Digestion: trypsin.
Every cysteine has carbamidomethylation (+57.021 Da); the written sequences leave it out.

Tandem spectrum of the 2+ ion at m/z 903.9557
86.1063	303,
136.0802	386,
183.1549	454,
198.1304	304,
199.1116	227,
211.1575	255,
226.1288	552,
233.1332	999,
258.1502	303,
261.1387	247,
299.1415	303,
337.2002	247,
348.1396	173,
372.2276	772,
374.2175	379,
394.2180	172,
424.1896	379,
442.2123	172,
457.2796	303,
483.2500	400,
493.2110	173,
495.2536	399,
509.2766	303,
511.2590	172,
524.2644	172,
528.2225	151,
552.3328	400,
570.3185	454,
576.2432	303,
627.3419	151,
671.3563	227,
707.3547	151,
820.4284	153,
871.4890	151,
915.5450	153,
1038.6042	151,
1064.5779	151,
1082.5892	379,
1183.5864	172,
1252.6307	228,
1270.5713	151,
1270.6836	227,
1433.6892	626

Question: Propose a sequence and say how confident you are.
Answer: IPYYSTPNSITPTPQK
Estimated confidence: high, 99%

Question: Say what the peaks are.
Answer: 183.1549 a2; 199.1116 internal TP; 258.1502 y2-17; 372.2276 y3; 374.2175 b3; 424.1896 internal PYY; 552.3328 y5-18; 570.3185 y5; 627.3419 y12-17^2+; 671.3563 y6; 707.3547 b6-18; 871.4890 y8; 1064.5779 y10-18; 1082.5892 y10; 1183.5864 y11; 1252.6307 y12-18; 1270.6836 y12; 1433.6892 y13

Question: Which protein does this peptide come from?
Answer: Penicillin binding protein (pbp1, A9ZLW4, Helicobacter pylori), residues 637 to 652 (not unique: other genes encoding it, 5).

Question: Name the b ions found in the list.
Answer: b3.